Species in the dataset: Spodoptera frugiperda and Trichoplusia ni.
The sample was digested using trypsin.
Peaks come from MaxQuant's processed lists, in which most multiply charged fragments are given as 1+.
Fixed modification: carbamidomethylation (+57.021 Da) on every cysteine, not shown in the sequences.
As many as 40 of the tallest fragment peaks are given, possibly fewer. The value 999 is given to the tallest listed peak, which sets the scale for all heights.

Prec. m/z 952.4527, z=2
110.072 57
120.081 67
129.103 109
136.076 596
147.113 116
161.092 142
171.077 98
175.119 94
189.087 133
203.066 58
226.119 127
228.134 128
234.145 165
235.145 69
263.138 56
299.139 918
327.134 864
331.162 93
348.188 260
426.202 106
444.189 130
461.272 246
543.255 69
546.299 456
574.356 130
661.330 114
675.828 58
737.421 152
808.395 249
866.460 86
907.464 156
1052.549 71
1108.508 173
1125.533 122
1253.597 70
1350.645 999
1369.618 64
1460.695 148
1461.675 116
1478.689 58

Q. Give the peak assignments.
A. y11 1350.645 | a2 299.139 | b2 327.134 | immonium Y 136.076 | y5 546.299 | y7 808.395 | y9-NH3 1108.508 | y8 907.464 | y12-H2O 1460.695 | int PQW(+31.99) 444.189 | int VQ 228.134 | int QP 226.119 | y9 1125.533 | y12-NH3 1461.675 | y6 661.330 | b3 426.202 | y1 175.119 | y10 1253.597 | int PQW(+31.99)V 543.255 | int YV-CO 235.145 | immonium F 120.081 | y11++ 675.828 | int DS 203.066 | y12 1478.689 | int YV 263.138

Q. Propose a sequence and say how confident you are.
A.
1) YYVQPQW(+31.99)VFDSVNAR, probable

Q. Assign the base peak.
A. The peak at m/z 1350.645 is assigned to y11, which represents the last 11 residues (PQWVFDSVNAR), charge 1+.

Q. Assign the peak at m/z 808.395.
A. Ion: y7. m/z: 808.395. Corresponds to the last 7 residues (FDSVNAR), charge 1+.

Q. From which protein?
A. Pescadillo homolog (SFRICE_015315, A0A2H1VIK2, Spodoptera frugiperda), residues 390 to 404; number of other genes with the same peptide: 2.

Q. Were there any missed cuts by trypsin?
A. Missed sites: 0.